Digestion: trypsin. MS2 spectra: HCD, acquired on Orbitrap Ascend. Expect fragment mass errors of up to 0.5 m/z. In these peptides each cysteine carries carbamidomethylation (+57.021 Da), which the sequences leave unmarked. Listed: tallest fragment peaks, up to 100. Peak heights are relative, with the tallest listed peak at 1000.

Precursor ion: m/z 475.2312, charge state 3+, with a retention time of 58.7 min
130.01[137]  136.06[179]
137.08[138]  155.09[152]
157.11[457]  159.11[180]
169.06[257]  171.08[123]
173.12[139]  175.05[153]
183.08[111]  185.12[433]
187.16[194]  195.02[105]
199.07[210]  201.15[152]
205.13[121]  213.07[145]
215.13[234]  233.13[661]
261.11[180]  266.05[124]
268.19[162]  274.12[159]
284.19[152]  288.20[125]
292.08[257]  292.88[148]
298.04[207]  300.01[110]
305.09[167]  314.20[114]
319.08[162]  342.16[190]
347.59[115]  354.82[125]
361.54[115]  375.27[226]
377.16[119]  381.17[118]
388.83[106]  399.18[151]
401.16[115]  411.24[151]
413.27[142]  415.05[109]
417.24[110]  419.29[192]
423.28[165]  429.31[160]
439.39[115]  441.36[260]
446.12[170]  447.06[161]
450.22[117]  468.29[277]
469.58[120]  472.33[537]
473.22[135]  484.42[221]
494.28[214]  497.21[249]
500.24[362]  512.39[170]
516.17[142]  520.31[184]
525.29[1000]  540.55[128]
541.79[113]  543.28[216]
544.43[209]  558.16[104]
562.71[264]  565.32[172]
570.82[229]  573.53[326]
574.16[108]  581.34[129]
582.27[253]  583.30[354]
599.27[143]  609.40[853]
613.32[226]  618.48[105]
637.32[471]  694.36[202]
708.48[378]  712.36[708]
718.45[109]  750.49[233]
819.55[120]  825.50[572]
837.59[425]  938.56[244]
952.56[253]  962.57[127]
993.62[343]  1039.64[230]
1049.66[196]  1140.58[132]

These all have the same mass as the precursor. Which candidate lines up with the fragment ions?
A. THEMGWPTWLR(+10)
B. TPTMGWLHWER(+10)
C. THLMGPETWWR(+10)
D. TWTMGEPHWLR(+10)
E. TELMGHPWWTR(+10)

Candidate B.

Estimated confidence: 0.99
Annotation:
159.11 → Imm-W
171.08 → a2
185.12 → y1
199.07 → b2
300.01 → b3
314.20 → y2
469.58 → parent-18(3+)
497.21 → y7(2+)
500.24 → y3
562.71 → y8(2+)
613.32 → y9(2+)
637.32 → y4
750.49 → y5
993.62 → y7